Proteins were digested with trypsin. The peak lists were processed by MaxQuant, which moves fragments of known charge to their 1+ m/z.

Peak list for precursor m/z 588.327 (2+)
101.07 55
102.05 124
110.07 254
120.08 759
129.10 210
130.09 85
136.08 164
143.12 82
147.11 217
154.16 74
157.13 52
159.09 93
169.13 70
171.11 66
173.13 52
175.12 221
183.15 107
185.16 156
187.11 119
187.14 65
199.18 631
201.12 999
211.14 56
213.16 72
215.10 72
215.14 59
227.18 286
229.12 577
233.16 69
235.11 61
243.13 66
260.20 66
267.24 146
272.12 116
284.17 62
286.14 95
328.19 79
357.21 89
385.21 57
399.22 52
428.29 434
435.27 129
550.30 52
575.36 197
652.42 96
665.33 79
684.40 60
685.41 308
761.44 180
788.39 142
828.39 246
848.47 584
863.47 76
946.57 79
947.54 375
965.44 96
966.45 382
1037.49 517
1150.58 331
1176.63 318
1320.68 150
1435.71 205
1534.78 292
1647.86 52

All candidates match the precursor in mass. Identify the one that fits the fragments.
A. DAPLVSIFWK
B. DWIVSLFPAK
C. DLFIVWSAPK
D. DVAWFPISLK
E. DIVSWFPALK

DIVSWFPALK, choice E. b and y ion matches: 1 for A, 2 for B, 3 for C, 4 for D and 9 for E.

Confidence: very strong
Fragment ions:
- 147.11: y1
- 260.20: y2
- 428.29: y4
- 575.36: y5
- 761.44: y6
- 848.47: y7
- 947.54: y8
- 229.12: b2
- 328.19: b3
- 129.10: y1-18
- 130.09: y1-17
- 201.12: a2
- 120.08: imm. F
- 159.09: imm. W